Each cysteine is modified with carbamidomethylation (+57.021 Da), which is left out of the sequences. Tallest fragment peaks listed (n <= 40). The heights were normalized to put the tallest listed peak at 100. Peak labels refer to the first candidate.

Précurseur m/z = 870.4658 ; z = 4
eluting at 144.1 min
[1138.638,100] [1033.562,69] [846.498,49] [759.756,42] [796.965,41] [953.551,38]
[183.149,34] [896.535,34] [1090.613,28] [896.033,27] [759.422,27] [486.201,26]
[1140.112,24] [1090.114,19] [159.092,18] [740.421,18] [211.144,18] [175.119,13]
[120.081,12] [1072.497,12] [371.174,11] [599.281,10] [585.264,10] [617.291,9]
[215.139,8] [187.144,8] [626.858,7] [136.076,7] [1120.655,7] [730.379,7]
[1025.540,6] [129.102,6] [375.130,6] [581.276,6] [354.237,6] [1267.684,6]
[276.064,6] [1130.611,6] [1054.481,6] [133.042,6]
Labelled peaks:
mz,ion
133.042,imm(C(cam))
159.092,imm(W)
175.119,y1
183.149,int LP-CO
187.144,a2
211.144,int LP
215.139,b2
276.064,int CD
371.174,int PLC
486.201,int PLCD
599.281,b5-H2O
617.291,b5
626.858,y11++
730.379,b6
740.421,y13++
759.422,y20+++
759.756,y20+++ isotope
796.965,y14++
846.498,y15++
896.033,y16++
896.535,y16++ isotope
953.551,y17++
1033.562,y18++
1072.497,b10-H2O
1090.114,y19++
1090.613,y19++ isotope
1138.638,y20++
First choice: ITWSELSESGLPLCDVVINLAGENILNPLRR [90%]
Molecular formula: C153H252N42O48S | Calculated monoisotopic mass: 3477.8290 Da | Precursor mass error: +1.5 ppm | Matched intensity: 86% | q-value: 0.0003 | Protein match: Epimerase family protein SDR39U1 (Sdr39u1, Q5M8N4) | Residues: 39-69 | Species: Mus musculus

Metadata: The sample is from Mus musculus. The sample: genotype: wild type; material: heart; extract: integral membrane fraction (carbonate-extracted); time: adult. For digestion, trypsin was used.